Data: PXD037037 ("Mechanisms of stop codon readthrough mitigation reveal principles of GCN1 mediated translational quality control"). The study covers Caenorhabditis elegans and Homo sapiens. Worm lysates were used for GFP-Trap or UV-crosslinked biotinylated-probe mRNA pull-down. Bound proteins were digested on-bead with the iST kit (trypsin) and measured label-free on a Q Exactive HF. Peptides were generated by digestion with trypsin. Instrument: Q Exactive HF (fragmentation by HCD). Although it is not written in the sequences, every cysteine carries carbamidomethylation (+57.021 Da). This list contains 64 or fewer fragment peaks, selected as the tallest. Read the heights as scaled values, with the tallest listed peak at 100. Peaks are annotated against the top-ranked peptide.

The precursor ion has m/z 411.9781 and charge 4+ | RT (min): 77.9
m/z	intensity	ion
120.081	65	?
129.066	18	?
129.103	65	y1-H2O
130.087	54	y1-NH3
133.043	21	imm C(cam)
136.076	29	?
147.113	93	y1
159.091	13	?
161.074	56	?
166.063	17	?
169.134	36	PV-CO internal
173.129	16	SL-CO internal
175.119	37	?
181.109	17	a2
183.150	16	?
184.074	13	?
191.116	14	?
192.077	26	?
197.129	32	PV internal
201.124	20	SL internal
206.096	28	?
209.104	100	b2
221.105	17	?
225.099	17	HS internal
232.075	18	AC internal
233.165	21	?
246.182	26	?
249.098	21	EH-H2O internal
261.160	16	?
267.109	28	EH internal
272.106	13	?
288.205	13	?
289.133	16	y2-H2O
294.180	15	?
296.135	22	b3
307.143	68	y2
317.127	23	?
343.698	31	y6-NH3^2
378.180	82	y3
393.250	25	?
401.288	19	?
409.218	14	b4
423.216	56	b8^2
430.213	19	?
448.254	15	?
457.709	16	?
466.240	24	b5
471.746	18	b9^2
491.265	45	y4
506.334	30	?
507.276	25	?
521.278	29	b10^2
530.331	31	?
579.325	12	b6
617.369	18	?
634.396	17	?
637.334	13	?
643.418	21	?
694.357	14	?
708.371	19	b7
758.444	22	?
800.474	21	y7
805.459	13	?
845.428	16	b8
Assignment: AHSLGIEHPVILACK
Assignment confidence: confident
Close rivals: none close
Mods: only the fixed ones
Precursor mass error: +0.9 ppm
Backbone bonds with an ion: 13 of 14
Protein match: Sphingosine-1-phosphate lyase (spl-1, Q9Y194)
Protein positions: 220-234
Organism: Caenorhabditis elegans
Neutral mass: 1643.883 Da